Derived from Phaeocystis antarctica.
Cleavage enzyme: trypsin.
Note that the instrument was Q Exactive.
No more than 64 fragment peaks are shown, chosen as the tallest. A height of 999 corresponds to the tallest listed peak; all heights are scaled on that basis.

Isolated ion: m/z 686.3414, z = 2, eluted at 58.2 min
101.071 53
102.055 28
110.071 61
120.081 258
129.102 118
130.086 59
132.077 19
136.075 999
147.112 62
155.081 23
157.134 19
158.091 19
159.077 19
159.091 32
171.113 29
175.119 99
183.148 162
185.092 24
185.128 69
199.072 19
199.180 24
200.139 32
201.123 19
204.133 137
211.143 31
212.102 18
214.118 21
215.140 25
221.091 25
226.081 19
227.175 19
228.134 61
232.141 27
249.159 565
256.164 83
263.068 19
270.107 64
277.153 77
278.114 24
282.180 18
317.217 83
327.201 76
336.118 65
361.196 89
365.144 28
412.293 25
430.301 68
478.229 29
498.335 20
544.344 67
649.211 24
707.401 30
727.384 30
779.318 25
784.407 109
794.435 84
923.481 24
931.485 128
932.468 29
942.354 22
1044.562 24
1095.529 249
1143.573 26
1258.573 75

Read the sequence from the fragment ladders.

Charge 2+ and m/z 686.3414 put the neutral mass of the precursor at 1370.668 Da.

y ions, from the C-terminus, starting at water plus a proton (19.018):
y1 147.112: +128.094 = K
y2 204.133: +57.021 = G
y3 317.217: +113.084 = L/I
y4 430.301: +113.084 = L/I
y5 544.344: +114.043 = N
y6 707.401: +163.057 = Y
y7 794.435: +87.034 = S
y8 923.481: +129.046 = E
y10 1095.529: +172.048 = a gap that could be D + G
Delta (MH+ - last y): 276.15 = a gap that could be L/I + Y

So far the sequence reads (276.15 Da)(172.048 Da)ESYNLLGK, with masses in place of the unread parts. L stands for leucine or isoleucine, which have the same mass.

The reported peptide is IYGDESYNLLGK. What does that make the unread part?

The gap of 276.15 is IY, calculated 276.147.
The gap of 172.048 is GD, calculated 172.048.
Calculated mass 1370.672 Da; observed 1370.668 Da.

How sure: very high
Assignments:
- y(1), 147.112
- y(2), 204.133
- y(3), 317.217
- y(4), 430.301
- y(5), 544.344
- y(6), 707.401
- y(7), 794.435
- y(8), 923.481
- y(10), 1095.529
- b(2), 277.153
- y(1)-H2O, 129.102
- y(1)-NH3, 130.086
- y(4)-H2O, 412.293
- a(2), 249.159
- LG internal, 171.113
- LL-CO internal, 199.180
- NL-CO internal, 200.139
- YG internal, 221.091
- LL internal, 227.175
- NL internal, 228.134
- YN internal, 278.114
- YGD internal, 336.118
- SYN internal, 365.144
- SYNL internal, 478.229
- immonium E, 102.055
- immonium Y, 136.075